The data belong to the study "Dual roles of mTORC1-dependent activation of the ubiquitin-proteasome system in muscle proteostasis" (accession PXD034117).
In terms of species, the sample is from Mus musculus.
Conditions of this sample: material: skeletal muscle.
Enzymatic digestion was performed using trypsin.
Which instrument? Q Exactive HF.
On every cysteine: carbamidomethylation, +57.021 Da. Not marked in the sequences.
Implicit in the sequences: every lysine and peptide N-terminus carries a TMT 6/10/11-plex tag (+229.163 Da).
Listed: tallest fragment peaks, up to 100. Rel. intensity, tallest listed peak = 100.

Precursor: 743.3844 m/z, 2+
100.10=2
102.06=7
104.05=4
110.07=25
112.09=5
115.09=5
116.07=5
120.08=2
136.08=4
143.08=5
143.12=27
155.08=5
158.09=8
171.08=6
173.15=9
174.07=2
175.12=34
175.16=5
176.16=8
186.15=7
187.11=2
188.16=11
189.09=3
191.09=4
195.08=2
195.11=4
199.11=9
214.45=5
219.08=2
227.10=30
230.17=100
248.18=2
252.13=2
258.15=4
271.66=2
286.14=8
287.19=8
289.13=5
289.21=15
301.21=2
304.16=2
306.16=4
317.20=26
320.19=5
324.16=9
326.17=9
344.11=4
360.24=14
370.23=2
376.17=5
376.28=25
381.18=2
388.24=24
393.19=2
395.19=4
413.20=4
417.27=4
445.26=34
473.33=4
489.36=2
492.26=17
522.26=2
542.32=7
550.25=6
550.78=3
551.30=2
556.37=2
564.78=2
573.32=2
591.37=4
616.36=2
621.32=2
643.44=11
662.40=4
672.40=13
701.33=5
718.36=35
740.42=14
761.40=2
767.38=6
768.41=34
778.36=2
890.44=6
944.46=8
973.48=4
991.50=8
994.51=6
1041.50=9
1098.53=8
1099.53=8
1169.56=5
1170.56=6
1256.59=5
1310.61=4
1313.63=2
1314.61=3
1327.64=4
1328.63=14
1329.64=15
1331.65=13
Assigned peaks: 175.12 y1 +R; 306.16 y2 +M; 393.19 y3 +S; 492.26 y4 +V; 718.36 y6 +PE; 944.46 y8 +PE; 1041.50 y9 +P; 1098.53 y10 +G; 1169.56 y11 +A; 317.20 b1 +S; 388.24 b2 +A; 445.26 b3 +G; 542.32 b4 +P; 768.41 b6 +PE; 994.51 b8 +PE; 158.09 y1-NH3; 289.13 y2-NH3; 376.17 y3-NH3; 701.33 y6-NH3; 370.23 b2-H2O; 289.21 a1; 360.24 a2; 417.27 a3; 740.42 a6; 252.13 internal-GPP; 324.16 internal-PPE; 326.17 internal-PEV; 381.18 internal-GPPE; 413.20 internal-PEVS; 550.25 internal-PPEPE; 102.06 imm. E; 104.05 imm. M; 112.09 imm. R-NH3; 230.17 tag ion; 1099.53 y10 M+1; 1170.56 y11 M+1
Match: SAGPPEPEVSMR
Confidence: confident, 99%
Other possibilities: none close
Modified residues: only the fixed ones
Chemical formula: C60[13C]4H105N16[15N]O21S
Precursor mass error: +3.1 ppm
Share of listed intensity explained: 55%
Protein's organism: Mus musculus
Precursor neutral mass: 1484.754 Da
Stretches of unproven order: P5-E6, P7-E8